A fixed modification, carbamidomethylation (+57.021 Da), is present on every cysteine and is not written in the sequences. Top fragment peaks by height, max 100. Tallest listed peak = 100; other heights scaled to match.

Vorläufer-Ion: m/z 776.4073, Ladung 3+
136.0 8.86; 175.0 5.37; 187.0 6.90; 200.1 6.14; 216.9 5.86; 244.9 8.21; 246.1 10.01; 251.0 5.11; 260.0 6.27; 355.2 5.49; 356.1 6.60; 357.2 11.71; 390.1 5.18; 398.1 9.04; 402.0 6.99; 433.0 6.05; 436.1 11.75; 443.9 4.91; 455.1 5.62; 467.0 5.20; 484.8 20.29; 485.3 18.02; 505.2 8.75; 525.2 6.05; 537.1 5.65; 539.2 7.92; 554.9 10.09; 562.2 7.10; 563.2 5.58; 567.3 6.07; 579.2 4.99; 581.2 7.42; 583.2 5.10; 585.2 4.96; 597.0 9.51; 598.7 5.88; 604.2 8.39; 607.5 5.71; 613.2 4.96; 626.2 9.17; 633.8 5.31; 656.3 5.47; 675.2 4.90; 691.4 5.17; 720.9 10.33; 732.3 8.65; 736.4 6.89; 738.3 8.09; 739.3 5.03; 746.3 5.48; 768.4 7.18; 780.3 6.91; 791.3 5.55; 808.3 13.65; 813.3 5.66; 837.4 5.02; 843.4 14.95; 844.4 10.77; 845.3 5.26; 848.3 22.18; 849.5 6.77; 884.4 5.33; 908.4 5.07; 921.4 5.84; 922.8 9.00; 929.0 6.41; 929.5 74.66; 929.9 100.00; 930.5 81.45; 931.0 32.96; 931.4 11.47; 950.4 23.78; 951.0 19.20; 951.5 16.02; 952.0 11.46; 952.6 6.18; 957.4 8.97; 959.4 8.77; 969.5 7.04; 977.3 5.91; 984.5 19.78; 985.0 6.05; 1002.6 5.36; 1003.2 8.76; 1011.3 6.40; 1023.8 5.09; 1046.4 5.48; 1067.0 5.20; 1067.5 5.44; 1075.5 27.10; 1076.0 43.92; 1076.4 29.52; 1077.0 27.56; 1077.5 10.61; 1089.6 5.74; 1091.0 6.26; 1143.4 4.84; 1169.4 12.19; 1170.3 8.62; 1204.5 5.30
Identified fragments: 246.1 (y2+); 260.0 (b2+); 355.2 (b3-H2O+); 505.2 (y5+); 567.3 (b5+); 604.2 (y6+); 808.3 (b7+); 848.3 (y8+); 849.5 (y8+ 13C); 929.9 (y17++); 1204.5 (y11+)
Peptide call: MQLPPLQPFANIEPFVSGDVK
Probability correct: 0.90
Calculated mass: 2326.2031 Da | Explained intensity: 17% | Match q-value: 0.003 | Protein match: Transferase hexapeptide repeat (Tery_3847, Q10XY5) | Residues: 1-21 | Species: Trichodesmium erythraeum | Observed mass: 2326.200 Da | Order taken from the database: M1-Q2, L3-P4, L6-Q7, P8-A10, N11-E13, P14-F15, S17-D19, V20-K21

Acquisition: Taxonomy: Trichodesmium erythraeum IMS101. Sample conditions: strain: IMS101. Peptides were produced with trypsin as the protease. Run on Orbitrap Fusion. Fragment m/z values are accurate only to about 0.5.